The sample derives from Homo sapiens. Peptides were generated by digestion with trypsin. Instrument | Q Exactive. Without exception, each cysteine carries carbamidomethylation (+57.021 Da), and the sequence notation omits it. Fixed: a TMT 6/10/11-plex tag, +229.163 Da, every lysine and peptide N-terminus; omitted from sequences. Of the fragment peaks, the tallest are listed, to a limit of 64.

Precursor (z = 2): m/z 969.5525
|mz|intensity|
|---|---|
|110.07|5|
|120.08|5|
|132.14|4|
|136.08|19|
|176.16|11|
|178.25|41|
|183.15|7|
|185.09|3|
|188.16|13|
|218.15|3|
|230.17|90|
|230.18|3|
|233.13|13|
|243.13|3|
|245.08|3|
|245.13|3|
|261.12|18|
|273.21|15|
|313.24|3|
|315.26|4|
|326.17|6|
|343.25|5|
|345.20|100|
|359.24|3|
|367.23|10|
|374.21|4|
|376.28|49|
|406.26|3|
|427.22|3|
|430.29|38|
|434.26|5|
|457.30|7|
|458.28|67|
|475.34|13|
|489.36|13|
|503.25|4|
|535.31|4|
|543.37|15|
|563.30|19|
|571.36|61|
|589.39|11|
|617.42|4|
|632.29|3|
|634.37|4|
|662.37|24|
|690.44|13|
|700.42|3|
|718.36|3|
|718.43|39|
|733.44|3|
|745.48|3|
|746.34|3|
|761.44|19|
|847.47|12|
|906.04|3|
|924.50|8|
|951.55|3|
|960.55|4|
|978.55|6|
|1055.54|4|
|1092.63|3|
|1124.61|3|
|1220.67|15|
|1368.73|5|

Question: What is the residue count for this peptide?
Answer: 12 residues long.

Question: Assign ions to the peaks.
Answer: {"y1 +K": 376.28, "y2 +V": 475.34, "y3 +N": 589.39, "y5 +EE": 847.47, "y6 +I": 960.55, "b1 +D": 345.20, "b2 +I": 458.28, "b3 +L": 571.36, "b4 +F": 718.43, "b6 +PY": 978.55, "b8 +IE": 1220.67, "b4-18": 700.42, "a2": 430.29, "a3": 543.37, "a4": 690.44, "int. PY-28": 233.13, "int. IE": 243.13, "int. FP": 245.13, "int. PY": 261.12, "int. PYI": 374.21, "int. PYIE": 503.25, "int. PYIEE": 632.29, "int. PYIEEN": 746.34, "immonium Y": 136.08, "tag ion": 230.17}

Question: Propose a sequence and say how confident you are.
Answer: DILFPYIEENVK, 0.99

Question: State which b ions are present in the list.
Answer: b1, b2, b3, b4, b6 and b8.

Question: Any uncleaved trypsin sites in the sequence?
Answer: None present.

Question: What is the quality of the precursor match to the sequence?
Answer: Error -0.6 ppm vs. calculated m/z 969.5531.

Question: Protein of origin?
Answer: Enolase-phosphatase E1 (ENOPH1, Q9UHY7), residues 29 to 40.